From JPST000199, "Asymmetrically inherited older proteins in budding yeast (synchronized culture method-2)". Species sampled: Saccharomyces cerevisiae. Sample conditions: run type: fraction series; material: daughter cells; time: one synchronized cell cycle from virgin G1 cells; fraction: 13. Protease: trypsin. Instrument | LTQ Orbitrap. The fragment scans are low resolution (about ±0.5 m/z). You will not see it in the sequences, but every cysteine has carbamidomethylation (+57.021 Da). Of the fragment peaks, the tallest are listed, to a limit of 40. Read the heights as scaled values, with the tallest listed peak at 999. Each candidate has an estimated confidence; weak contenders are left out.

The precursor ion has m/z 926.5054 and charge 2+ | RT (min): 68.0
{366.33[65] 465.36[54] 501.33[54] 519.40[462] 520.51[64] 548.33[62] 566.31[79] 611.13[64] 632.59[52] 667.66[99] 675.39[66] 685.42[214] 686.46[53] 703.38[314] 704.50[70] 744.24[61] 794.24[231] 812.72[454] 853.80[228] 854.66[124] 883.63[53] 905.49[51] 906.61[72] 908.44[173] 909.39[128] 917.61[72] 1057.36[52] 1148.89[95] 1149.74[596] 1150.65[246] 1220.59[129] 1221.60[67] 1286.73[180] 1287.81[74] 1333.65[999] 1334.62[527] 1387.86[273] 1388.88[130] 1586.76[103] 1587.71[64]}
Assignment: VEHVTHPEQYIPGVLK[Label:13C(6)]
Assignment confidence: very strong, 99%
Runners-up: none
Modified residues: a heavy SILAC label on K16
Chemical formula: C79[13C]6H132N22O24
Mass error: -1.3 ppm
Intensity explained: 85%
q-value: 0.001
Protein: Nucleolar GTP-binding protein 2 (NOG2, P53742)
Precursor neutral mass: 1850.996 Da
Residues whose order the peaks leave open: V1-E2, P7-Y10, P12-V14, L15-K16
Fragment assignments: 366.33 b3, 465.36 b4, 501.33 y5-H2O, 519.40 y5, 520.51 y5 13C, 548.33 b5-H2O, 566.31 b5, 632.59 y6, 667.66 b11^2, 675.39 a6, 685.42 b6-H2O or y12-H2O^2, 703.38 b6, 704.50 b6 13C, 794.24 b14^2, 812.72 y14^2, 905.49 y8-H2O, 906.61 y8-NH3, 917.61 parent-H2O^2, 1149.74 y10, 1150.65 y10 13C, 1220.59 b10, 1221.60 b10 13C, 1286.73 y11, 1287.81 y11 13C, 1333.65 b11, 1334.62 b11 13C, 1387.86 y12, 1388.88 y12 13C, 1586.76 b14, 1587.71 b14 13C